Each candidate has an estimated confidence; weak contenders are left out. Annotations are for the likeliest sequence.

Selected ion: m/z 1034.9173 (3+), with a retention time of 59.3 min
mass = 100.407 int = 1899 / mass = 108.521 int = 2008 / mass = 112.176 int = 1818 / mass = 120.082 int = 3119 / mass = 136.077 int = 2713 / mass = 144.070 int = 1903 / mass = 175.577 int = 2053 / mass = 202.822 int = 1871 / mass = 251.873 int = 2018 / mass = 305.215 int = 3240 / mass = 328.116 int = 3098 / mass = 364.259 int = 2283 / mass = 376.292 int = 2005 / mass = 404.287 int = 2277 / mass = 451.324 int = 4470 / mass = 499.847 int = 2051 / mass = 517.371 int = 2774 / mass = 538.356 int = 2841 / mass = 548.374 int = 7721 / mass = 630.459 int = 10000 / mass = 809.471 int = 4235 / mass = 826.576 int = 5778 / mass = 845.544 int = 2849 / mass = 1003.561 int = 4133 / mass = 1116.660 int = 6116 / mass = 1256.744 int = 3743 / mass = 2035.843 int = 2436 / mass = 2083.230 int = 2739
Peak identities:
* 451.324 = y1
* 538.356 = y2
* 809.471 = y5
* 404.287 = b1
* 517.371 = b2
* 630.459 = b3
* 826.576 = b5
* 1256.744 = b9
* 376.292 = a1
* 136.077 = imm. Y
* 305.215 = intact tag
Top candidate: (tmtpro)-VILPVSVDEYQVGQLYSVAEASK(tmtpro)
Estimated confidence: 90%
Modifications: a TMTpro tag on the N-terminus and a TMTpro tag on K23 | Precursor error: +5.0 ppm | Cleavages seen: 8 of 22 | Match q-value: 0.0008 | From protein: Phosphatidylinositol transfer protein alpha isoform (Pitpna, P53810) | Position in protein: 9-31 | Observed mass: 3101.730 Da | Order taken from the database: P4-V5, S6-E9, Y10-V18, A19-A21

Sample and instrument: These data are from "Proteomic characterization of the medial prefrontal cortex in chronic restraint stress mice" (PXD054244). Source organism: Mus musculus. Sample conditions: material: medial prefrontal cortex. Peptides were generated by digestion with trypsin. Spectrometer: Orbitrap Fusion Lumos.